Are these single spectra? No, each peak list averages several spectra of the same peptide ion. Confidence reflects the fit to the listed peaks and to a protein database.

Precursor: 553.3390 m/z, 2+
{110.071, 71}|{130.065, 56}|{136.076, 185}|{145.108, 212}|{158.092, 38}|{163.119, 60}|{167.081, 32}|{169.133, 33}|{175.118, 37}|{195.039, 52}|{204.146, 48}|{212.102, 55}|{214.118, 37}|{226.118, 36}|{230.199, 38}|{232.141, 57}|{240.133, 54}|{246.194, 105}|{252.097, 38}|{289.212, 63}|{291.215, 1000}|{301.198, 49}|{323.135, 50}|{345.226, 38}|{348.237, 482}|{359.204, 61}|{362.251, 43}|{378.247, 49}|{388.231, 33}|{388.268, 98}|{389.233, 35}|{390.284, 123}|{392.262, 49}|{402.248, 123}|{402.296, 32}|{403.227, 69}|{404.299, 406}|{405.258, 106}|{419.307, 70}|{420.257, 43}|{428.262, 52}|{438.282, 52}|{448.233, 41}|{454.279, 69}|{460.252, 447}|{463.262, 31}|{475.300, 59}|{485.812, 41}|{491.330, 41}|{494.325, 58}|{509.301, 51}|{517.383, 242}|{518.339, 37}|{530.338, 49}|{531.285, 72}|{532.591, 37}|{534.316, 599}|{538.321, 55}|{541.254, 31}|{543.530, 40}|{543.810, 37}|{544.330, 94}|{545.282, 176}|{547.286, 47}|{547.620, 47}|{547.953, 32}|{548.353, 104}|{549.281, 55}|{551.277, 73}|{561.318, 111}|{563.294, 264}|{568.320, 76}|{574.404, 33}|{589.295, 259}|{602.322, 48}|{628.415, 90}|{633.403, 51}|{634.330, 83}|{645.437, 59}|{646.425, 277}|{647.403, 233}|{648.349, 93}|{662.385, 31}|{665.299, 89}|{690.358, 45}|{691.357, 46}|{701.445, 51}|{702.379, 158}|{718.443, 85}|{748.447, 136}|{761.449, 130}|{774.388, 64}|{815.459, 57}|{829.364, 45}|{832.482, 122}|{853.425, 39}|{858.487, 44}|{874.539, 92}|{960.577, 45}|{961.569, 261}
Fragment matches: 145.108 = whole tag, 204.146 = a1, 232.141 = b1, 291.215 = y1, 345.226 = b2, 404.299 = y2, 460.252 = b3, 517.383 = y3, 544.330 = precursor-18(2+), 589.295 = b4, 628.415 = y4-18, 646.425 = y4, 702.379 = b5, 761.449 = y5, 815.459 = b6, 874.539 = y6
Best match: (+144.10)-SLDELIK(+144.10) [0.99]
PTMs: an iTRAQ 4-plex tag on the N-terminus and an iTRAQ 4-plex tag on K7
Matched intensity: 35%
Species: Plasmodium falciparum
Stretches of unproven order: none

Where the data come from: The sample material stems from Plasmodium falciparum. Fragmentation used: HCD.